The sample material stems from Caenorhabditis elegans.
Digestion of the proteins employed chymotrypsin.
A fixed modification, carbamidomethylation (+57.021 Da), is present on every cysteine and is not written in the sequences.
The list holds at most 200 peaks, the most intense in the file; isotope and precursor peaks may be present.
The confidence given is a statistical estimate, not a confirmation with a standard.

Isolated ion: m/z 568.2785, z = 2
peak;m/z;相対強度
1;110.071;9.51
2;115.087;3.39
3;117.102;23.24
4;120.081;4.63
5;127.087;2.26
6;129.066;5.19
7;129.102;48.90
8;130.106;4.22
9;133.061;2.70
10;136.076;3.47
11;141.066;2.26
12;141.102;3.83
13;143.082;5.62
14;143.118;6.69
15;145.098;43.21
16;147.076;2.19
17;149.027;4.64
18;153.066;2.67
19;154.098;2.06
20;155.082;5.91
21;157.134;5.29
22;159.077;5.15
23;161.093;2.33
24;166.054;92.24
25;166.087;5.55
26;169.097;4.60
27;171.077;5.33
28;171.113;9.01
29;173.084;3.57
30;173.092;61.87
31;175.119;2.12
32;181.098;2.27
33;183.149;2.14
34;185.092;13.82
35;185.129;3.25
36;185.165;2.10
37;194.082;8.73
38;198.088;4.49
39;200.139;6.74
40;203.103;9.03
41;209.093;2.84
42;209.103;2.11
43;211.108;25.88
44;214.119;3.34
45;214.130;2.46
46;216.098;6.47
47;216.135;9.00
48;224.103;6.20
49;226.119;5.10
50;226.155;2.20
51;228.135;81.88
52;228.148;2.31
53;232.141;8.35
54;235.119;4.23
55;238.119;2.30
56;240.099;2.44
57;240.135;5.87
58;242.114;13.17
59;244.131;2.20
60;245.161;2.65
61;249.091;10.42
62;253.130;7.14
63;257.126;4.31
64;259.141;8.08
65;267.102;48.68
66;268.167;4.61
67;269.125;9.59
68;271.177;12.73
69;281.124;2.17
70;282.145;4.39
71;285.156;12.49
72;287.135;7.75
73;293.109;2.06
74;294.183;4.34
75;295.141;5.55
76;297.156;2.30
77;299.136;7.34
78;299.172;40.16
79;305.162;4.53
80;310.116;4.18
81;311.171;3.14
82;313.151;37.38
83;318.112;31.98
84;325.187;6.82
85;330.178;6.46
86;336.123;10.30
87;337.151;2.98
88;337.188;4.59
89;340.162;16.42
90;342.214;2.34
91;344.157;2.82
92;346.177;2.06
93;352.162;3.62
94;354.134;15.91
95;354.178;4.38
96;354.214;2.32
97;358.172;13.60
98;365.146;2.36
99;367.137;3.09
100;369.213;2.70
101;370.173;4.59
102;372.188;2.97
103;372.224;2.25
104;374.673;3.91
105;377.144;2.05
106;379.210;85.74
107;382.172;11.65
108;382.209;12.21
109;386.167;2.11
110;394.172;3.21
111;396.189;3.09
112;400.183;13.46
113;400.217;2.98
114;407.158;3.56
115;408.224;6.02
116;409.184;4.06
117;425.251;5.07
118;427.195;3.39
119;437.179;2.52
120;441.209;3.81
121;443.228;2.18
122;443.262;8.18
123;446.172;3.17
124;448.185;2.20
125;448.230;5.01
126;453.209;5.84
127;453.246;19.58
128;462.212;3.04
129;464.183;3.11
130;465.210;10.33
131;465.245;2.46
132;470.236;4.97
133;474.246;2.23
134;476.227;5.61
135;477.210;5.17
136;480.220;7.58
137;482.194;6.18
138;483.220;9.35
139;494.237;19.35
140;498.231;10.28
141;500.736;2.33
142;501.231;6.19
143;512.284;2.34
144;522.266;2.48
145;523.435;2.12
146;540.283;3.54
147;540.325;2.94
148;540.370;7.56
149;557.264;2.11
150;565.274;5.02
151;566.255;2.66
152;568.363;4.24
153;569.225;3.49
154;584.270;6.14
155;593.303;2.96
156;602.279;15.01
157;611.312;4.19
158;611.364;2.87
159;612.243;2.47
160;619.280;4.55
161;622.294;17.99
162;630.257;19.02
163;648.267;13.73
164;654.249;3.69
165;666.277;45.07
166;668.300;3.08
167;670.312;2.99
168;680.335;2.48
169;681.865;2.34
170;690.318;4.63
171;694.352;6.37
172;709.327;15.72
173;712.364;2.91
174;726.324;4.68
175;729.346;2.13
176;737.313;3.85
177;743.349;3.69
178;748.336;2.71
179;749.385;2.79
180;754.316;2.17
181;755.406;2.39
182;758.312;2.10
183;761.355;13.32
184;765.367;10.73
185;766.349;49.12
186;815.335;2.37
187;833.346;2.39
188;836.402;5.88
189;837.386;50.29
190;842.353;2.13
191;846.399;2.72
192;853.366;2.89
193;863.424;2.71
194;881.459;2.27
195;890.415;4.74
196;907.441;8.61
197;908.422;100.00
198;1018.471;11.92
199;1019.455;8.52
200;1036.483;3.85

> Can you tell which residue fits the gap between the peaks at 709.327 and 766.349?
Subtraction gives 57.022, which matches the residue mass of glycine (G) (57.021).

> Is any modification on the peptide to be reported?
Yep: deamidation on N9.

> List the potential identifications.
#1 VQAAGSGAN[Deamidated]GRF (confident)

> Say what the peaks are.
908.422 = y10; 379.210 = y3; 228.135 = b2; 837.386 = y9; 766.349 = y8; 299.172 = b3; 211.108 = b2-NH3; 494.237 = y4; 622.294 = y6; 709.327 = y7; 271.177 = a3; 1018.471 = y11-H2O; 1019.455 = y11-NH3; 287.135 = internal AAGS; 200.139 = a2; 216.098 = internal AGS; 476.227 = y4-H2O; 166.087 = y1; 477.210 = y4-NH3; 565.274 = y5; 890.415 = y10-H2O; 120.081 = imm(F); 305.162 = y2-NH3; 198.088 = internal AGS-H2O; 282.145 = b3-NH3; 374.673 = y8-H2O++; 1036.483 = y11; 748.336 = y8-H2O

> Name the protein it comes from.
Histone 24 (his-24, P10771), residues 98 to 109.

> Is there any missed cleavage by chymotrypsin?
It has none.

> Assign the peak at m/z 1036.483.
mz=1036.483; ion=y11; description=the last 11 residues (QAAGSGANGRF), charge 1+